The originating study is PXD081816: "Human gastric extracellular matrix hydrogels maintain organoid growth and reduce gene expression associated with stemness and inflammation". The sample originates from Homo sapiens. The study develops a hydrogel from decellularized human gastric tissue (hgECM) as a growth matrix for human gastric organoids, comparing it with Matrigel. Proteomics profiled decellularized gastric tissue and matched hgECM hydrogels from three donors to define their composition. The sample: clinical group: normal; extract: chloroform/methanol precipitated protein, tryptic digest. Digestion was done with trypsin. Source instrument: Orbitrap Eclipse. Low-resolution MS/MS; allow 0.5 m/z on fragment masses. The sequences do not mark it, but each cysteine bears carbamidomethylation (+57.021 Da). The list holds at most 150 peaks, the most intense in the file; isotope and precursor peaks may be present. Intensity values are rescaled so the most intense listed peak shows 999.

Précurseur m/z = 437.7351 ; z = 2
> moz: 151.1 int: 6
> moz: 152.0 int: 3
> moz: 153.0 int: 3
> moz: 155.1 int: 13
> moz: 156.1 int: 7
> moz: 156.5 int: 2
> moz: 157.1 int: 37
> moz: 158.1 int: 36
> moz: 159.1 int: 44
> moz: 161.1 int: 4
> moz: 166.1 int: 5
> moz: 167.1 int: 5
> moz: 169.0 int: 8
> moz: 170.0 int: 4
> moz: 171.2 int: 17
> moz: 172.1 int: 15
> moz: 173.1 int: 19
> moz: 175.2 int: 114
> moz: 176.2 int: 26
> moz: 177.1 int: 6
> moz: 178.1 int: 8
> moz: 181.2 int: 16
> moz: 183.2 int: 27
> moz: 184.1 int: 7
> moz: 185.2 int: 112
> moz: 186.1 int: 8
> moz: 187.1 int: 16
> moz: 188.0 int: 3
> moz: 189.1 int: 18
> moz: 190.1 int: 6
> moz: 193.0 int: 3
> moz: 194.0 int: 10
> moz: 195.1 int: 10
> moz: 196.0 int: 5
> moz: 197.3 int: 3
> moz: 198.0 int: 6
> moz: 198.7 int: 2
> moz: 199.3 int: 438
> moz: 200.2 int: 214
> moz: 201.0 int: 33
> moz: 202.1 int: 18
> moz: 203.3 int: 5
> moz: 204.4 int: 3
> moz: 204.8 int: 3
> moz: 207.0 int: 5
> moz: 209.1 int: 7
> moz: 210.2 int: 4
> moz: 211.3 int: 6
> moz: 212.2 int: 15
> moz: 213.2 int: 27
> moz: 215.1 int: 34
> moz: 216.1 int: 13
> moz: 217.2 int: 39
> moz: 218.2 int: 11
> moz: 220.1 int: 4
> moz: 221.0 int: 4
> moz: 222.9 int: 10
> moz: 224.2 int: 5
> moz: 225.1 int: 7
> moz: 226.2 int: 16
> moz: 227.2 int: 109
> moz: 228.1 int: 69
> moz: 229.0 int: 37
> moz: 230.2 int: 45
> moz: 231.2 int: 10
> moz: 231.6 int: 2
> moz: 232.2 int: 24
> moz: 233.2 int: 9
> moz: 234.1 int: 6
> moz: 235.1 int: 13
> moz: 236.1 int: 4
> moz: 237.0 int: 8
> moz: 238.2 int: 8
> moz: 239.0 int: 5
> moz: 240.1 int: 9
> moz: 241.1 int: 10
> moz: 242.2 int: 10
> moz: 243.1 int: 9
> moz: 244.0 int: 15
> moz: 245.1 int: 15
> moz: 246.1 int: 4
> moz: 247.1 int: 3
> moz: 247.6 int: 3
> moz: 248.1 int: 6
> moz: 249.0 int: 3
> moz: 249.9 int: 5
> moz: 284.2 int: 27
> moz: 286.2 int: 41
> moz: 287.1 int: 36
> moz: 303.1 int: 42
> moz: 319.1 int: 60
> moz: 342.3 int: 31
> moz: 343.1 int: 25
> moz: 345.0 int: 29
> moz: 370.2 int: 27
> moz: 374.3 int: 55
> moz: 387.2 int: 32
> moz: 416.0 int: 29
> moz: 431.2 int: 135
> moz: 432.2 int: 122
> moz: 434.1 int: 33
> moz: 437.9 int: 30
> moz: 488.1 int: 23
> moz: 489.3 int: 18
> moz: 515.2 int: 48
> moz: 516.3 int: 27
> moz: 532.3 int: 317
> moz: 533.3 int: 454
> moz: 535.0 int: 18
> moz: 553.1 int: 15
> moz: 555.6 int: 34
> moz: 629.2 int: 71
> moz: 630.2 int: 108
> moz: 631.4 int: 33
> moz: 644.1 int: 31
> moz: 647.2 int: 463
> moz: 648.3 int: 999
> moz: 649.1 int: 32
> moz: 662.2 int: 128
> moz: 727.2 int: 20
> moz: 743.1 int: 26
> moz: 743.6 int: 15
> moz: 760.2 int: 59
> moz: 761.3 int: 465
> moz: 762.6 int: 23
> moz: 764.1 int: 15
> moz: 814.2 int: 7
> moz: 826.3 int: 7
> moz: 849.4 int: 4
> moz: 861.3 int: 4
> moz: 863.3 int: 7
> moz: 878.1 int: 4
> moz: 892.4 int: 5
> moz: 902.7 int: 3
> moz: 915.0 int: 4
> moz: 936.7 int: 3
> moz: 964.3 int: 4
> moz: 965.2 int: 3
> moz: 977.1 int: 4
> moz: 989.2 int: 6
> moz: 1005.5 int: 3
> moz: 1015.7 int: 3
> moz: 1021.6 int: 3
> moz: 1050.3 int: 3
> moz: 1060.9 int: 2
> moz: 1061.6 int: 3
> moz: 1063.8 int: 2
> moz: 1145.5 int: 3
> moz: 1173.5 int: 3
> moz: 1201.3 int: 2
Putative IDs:
- LLDTEQR [confident]
Monoisotopic mass: 873.4556 Da
Precursor error: +0.1 ppm
Matched intensity: 47%
Protein's organism: Homo sapiens
Precursor neutral mass: 873.456 Da
Stretches of unproven order: T4-E5
Peak identities: y(1)-H2O 157.1, y(1) 175.2, a(2) 199.3, b(2) 227.2, y(2)-NH3 286.2, y(2) 303.1, b(3) 342.3, y(4)-H2O 515.2, y(4) 533.3, y(5)-H2O 630.2, y(5)-H2O 13C 631.4, y(5) 648.3, y(5) 13C 649.1, y(6) 761.3